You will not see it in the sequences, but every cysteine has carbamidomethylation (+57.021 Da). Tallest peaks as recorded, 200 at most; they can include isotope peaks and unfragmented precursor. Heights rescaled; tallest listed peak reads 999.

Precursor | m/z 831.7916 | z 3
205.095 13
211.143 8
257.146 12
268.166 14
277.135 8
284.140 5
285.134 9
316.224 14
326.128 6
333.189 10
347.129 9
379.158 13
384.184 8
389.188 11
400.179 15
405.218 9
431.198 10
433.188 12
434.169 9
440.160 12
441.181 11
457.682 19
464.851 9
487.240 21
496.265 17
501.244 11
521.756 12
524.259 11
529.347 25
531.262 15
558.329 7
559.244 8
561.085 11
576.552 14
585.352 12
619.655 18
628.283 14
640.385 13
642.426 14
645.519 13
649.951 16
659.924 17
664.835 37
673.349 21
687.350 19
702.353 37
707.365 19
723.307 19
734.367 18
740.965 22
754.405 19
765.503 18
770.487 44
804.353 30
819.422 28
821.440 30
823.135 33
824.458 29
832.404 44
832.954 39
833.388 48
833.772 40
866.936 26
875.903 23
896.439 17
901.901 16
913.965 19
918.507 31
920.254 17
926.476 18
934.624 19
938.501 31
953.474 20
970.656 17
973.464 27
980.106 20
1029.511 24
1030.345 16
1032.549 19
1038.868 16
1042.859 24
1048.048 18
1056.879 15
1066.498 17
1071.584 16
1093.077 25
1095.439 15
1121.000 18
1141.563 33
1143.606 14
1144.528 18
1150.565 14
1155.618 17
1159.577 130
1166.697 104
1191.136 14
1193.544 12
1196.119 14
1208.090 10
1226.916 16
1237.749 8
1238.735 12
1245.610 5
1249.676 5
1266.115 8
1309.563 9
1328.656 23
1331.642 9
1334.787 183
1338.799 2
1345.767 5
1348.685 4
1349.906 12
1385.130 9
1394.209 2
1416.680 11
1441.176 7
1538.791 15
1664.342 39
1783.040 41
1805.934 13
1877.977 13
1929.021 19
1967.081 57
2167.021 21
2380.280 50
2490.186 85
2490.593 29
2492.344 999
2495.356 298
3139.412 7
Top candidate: LPVEFSYHSVPAPWLQIQLLR [0.90]
Modified residues: none | Theoretical neutral mass: 2492.3580 Da | Precursor mass error: -2.0 ppm | Intensity explained: 17% | Bonds covered: 10 of 20 | Protein: AP-4 complex subunit epsilon-1 (Ap4e1, Q80V94) | Organism: Mus musculus | Neutral mass: 2492.353 Da
Peak labels:
y11: 1334.787
b10: 1159.577
y9: 1166.697
y20: 2380.280
y6: 770.487
b10-H2O: 1141.563
b8: 973.464
y4: 529.347
b6: 673.349
b8++: 487.240
b16++: 926.476
y5: 642.426
b9-H2O++: 521.756
b2: 211.143
y10: 1237.749

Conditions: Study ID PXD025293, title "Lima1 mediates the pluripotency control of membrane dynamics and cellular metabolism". The sample under study is from Mus musculus. Recorded for this sample: treatment: proximity-dependent biotinylation of Lima1 interactors; extract: anti-biotin antibody enrichment of biotinylated peptides. The peptides come from proteins digested with trypsin. Spectra were acquired on timsTOF Pro. Fragment m/z values are singly charged equivalents where a charge could be assigned, and as recorded otherwise.